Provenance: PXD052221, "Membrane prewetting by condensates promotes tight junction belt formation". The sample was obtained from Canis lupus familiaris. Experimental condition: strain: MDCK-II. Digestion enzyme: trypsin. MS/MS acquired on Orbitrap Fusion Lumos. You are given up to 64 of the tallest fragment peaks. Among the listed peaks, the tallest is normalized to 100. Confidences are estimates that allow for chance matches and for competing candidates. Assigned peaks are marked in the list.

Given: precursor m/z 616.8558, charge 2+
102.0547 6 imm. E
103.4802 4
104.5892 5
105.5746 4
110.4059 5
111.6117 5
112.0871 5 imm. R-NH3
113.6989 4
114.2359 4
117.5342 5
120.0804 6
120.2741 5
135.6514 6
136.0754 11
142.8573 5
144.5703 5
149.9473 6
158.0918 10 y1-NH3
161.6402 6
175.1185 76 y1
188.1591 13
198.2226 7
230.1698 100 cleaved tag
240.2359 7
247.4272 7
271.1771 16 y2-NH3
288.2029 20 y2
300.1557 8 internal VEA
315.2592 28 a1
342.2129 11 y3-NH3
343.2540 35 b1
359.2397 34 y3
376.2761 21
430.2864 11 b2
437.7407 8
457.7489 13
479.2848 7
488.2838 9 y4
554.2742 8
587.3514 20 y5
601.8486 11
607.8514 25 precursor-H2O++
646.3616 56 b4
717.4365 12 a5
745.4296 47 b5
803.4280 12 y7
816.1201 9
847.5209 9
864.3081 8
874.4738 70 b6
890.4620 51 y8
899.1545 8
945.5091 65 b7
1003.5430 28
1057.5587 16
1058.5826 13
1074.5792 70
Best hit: (+229.16)-LSSEVEALR
Confidence: secure
Modified residues: a TMT 6/10/11-plex tag on the N-terminus
Precursor error: -0.4 ppm
Cleavages seen: 7 of 8
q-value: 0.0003
From protein: Desmoplakin (DSP, A0A8I3P212)
Position in protein: 1660-1668
Neutral mass: 1231.697 Da